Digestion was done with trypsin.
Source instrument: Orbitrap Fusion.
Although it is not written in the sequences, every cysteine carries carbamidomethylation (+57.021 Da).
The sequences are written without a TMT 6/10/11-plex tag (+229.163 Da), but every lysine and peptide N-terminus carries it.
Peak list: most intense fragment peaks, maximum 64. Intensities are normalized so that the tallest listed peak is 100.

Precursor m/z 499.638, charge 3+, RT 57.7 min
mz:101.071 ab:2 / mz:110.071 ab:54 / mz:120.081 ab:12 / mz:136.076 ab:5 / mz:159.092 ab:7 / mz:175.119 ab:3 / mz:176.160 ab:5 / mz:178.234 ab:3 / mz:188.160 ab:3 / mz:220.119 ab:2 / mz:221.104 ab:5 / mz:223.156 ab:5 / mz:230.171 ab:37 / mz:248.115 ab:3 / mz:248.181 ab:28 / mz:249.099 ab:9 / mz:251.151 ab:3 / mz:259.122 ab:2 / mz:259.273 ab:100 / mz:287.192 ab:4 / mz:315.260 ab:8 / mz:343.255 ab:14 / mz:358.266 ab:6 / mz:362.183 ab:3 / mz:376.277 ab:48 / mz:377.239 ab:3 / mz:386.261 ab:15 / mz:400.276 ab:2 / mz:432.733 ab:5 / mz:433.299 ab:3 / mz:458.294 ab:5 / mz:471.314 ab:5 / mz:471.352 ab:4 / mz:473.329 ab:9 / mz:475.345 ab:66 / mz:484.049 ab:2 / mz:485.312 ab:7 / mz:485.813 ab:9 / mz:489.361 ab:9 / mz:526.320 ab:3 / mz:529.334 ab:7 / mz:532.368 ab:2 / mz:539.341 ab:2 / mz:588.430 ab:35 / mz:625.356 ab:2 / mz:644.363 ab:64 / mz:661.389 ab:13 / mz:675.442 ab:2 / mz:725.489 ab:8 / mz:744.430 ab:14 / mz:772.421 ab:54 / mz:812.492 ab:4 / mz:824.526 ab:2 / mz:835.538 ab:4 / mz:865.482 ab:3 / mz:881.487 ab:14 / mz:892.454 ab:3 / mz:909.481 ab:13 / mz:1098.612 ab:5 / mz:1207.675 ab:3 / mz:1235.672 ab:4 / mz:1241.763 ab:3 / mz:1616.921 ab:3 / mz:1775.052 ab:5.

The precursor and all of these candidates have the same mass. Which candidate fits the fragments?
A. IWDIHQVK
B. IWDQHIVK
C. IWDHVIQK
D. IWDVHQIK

Chosen: B (IWDQHIVK). Matched fragment ions of the b and y series: 5 for A, 9 for B, 4 for C and 5 for D.

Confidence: very strong
Ions assigned:
* 101.071 = immonium Q
* 110.071 = immonium H
* 159.092 = immonium W
* 223.156 = int HI-28
* 230.171 = intact tag
* 251.151 = int HI
* 315.260 = a1
* 343.255 = b1
* 358.266 = y1-18
* 376.277 = y1
* 475.345 = y2
* 529.334 = b2
* 588.430 = y3
* 644.363 = b3
* 725.489 = y4
* 744.430 = a4
* 772.421 = b4
* 881.487 = a5
* 892.454 = b5-17
* 909.481 = b5